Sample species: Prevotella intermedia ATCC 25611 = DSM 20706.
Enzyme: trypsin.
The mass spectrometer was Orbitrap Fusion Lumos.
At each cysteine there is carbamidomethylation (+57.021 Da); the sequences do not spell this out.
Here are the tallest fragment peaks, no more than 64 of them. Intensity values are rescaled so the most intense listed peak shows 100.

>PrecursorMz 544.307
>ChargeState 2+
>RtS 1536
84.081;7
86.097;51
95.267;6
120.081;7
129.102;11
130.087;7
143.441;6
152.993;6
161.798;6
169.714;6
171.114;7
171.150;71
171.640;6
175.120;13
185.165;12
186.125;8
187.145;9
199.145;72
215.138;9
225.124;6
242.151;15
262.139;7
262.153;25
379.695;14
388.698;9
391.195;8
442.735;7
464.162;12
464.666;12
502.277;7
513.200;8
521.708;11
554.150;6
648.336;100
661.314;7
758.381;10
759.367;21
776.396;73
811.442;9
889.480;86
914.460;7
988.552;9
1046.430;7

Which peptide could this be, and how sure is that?
1) VVIQGTVESR (prob. 99%)

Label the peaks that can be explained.
86.097 [imm L/I], 171.150 [a2], 175.120 [y1], 199.145 [b2], 242.151 [int. IQ], 262.153 [y2], 379.695 [y7-H2O^2+], 388.698 [y7^2+], 391.195 [y3], 648.336 [y6], 758.381 [y7-H2O], 759.367 [y7-NH3], 776.396 [y7], 889.480 [y8], 988.552 [y9]

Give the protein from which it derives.
Hydrophobe/amphiphile efflux-1 family RND transporter (CTM46_04675, A0A2D3LJT1), residues 790 to 799 (not unique: other genes encoding it, 10).

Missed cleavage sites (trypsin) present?
Count: 0.